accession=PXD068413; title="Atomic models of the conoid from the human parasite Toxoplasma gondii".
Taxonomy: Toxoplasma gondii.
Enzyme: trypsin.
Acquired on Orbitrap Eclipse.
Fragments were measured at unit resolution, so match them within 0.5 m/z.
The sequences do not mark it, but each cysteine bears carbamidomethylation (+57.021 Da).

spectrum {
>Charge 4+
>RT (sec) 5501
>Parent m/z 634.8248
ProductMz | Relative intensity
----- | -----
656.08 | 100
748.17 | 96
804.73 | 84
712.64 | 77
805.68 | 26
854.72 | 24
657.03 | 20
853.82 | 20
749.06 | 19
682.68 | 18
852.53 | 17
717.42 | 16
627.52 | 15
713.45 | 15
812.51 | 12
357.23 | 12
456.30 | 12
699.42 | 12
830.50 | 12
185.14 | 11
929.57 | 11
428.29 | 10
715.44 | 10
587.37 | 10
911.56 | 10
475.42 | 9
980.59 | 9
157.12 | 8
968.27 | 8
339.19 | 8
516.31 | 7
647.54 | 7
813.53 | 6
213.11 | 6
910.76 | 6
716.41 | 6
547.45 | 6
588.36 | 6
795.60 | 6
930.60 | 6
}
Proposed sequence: ETSGVQDLVLALGCLQHQAGHFR, 99%
Molecular formula: C109H174N34O34S; Monoisotopic mass: 2535.2652 Da; Error: +1.9 ppm; Cleavages seen: 14 of 22; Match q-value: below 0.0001; Protein match: Formin FRM1 (FRM1, S8F5G6); Location: 905-927; Protein's organism: Toxoplasma gondii; Observed mass: 2535.270 Da; Order taken from the database: E1-Q6, G20-R23
Explained peaks: 157.12 -> y(1)-H2O, 213.11 -> b(2)-H2O, 357.23 -> b(4)-H2O, 456.30 -> b(5)-H2O, 475.42 -> y(12)+++, 516.31 -> y(4), 547.45 -> y(9)++, 587.37 -> y(5), 627.52 -> y(10)++, 656.08 -> y(11)++, 699.42 -> b(7)-H2O, 712.64 -> y(12)++, 715.44 -> y(6), 716.41 -> y(6) isotope, 717.42 -> b(7), 748.17 -> y(13)++, 795.60 -> y(14)-H2O++, 804.73 -> y(14)++, 812.51 -> b(8)-H2O, 830.50 -> b(8), 852.53 -> y(7), 910.76 -> y(16)++, 911.56 -> b(17)++ or b(9)-H2O, 929.57 -> b(9), 930.60 -> b(9) isotope, 968.27 -> y(17)++, 980.59 -> y(8)